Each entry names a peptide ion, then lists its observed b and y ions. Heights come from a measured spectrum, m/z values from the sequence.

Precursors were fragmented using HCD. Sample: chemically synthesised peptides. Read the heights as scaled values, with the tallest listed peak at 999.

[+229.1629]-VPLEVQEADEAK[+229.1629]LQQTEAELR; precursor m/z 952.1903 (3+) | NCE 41
175.119 330 y1+
288.203 460 y2+
329.239 999 b1+
417.246 40 y3+
426.291 50 b2+
488.283 190 y4+
539.375 80 b3+
617.325 40 y5+
668.418 230 b4+
718.373 50 y6+
722.920 20 y10++
758.438 50 y11++
767.486 50 b5+
822.960 70 y12++
846.432 50 y7+
880.473 10 y13++
884.498 20 b12++
895.545 20 b6+
915.992 30 y14++
974.490 60 y8+
980.513 10 y15++
1024.588 20 b7+
1044.542 20 y16++
1087.574 80 y9+
1094.076 20 y17++
1158.598 10 y18++
1210.652 20 b9+
1263.666 30 y20++
1444.832 10 y10+
1515.869 10 y11+

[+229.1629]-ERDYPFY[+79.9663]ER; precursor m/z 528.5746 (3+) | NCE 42
175.119 430 y1+
258.161 190 b2++
304.162 70 y2+
315.674 999 b3++
359.213 90 b1+
396.160 140 y5++
397.206 180 b4++
445.732 160 b5++
515.314 20 b2+
519.266 270 b6++
547.191 210 y3+
630.341 70 b3+
640.781 60 b7++
694.260 350 y4+
705.302 40 b8++
791.312 480 y5+
954.376 120 y6+
1037.525 20 b6+
1069.403 20 y7+

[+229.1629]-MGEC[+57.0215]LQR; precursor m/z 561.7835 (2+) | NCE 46
175.119 999 y1+
303.178 110 y2+
361.211 270 b1+
416.262 90 y3+
418.232 260 b2+
547.275 879 b3+
576.292 190 y4+
705.335 20 y5+
707.305 490 b4+
762.356 100 y6+
820.389 50 b5+

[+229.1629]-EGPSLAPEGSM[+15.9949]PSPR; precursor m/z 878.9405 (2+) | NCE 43
175.119 268 y1+
272.172 475 y2+
359.213 999 b1+
416.234 463 b2+
456.257 548 y4+
513.287 451 b3+
600.319 597 b4+
713.403 548 b5+
784.440 597 b6+
1010.536 49 b8+
1067.557 37 b9+
1154.589 49 b10+

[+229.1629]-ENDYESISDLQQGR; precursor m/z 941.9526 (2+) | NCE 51
175.119 280 y1+
232.140 110 y2+
359.213 270 b1+
360.199 60 y3+
473.256 170 b2+
488.258 30 y4+
588.283 999 b3+
601.342 180 y5+
716.369 10 y6+
751.346 170 b4+
803.401 10 y7+
880.389 160 b5+
967.421 60 b6+

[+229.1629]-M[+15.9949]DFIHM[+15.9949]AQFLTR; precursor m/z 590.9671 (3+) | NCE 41
175.119 562 y1+
276.167 104 y2+
377.206 62 b1+
389.251 125 y3+
445.226 146 b5++
492.233 541 b2+
510.258 42 y8++
518.743 42 b6++
536.319 270 y4+
639.301 603 b3+
664.378 333 y5+
735.415 999 y6+
752.385 500 b4+
882.450 83 y7+
889.444 21 b5+
1019.509 21 y8+

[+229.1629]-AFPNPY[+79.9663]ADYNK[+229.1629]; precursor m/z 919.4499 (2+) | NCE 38
301.207 999 b1+
376.276 280 y1+
448.276 929 b2+
490.319 200 y2+
545.328 30 b3+
590.268 190 y7++
653.382 470 y3+
659.371 400 b4+
695.816 30 y9++
756.424 20 b5+
768.409 150 y4+
839.446 150 y5+
999.454 20 b6+
1070.491 10 b7+
1082.476 40 y6+
1179.528 270 y7+
1185.518 50 b8+
1390.624 110 y9+